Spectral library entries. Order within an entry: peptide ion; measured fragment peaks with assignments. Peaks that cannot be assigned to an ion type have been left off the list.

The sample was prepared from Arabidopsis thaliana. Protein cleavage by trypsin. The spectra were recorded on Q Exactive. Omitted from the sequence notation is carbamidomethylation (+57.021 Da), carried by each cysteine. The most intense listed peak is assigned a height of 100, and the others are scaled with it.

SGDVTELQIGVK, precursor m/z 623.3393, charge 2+
472.245=6.63 (int TELQ)
544.351=9.75 (y5)
657.429=25.44 (y6)
786.480=35.77 (y7)
887.523=100.00 (y8)
986.587=14.50 (y9)
1101.619=8.58 (y10)
P(correct): 99%